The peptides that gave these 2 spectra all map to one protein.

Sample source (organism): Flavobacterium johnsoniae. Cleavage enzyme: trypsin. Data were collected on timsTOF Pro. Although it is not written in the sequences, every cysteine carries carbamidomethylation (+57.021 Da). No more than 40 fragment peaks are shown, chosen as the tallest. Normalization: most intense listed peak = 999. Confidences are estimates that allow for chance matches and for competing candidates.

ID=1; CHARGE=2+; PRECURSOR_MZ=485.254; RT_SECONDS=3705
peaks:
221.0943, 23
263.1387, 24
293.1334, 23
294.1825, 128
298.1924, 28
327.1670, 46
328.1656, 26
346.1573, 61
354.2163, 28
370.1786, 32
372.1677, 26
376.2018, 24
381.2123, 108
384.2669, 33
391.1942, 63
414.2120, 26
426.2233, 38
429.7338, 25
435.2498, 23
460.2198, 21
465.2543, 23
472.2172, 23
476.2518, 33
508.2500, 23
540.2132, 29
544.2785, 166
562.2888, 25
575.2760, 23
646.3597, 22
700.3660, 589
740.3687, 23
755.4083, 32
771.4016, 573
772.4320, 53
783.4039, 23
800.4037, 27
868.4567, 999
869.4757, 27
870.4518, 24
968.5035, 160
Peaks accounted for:
263.1387 → int(VY)
294.1825 → y2
327.1670 → b4
381.2123 → y3
426.2233 → y8-17^2+
476.2518 → parent-18^2+
544.2785 → y4
700.3660 → y6
771.4016 → y7
868.4567 → y8
Leading candidate: TPAGVYSFK (firm, 99%)

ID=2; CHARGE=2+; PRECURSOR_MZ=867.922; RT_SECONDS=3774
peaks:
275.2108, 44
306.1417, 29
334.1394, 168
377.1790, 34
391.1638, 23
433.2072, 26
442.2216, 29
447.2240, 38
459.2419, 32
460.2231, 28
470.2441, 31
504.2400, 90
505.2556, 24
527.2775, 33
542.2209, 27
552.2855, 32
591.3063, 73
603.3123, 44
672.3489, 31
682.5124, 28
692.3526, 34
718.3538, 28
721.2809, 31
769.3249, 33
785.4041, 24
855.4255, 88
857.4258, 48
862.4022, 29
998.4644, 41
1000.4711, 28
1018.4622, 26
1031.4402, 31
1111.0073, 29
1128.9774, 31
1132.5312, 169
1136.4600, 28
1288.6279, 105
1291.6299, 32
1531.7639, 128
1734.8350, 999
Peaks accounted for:
275.2108 → y2
306.1417 → a3
334.1394 → b3
377.1790 → int(VNY)
447.2240 → b4
504.2400 → b5
542.2209 → int(NYYT)
591.3063 → y5
603.3123 → b6
692.3526 → y6
855.4255 → y7
862.4022 → b8-18
1000.4711 → y8-18
1132.5312 → y9
1288.6279 → y11
1734.8350 → parent
Leading candidate: GFELGVNYYTSNDKK (firm, 99%)

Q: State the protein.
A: Outer membrane protein beta-barrel domain-containing protein (Fjoh_1311, A5FKD0).

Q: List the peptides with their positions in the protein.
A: GFELGVNYYTSNDKK (94-108), TPAGVYSFK (119-127).

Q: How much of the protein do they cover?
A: Of the 308 residues in the protein, the peptides cover 24, or 8%.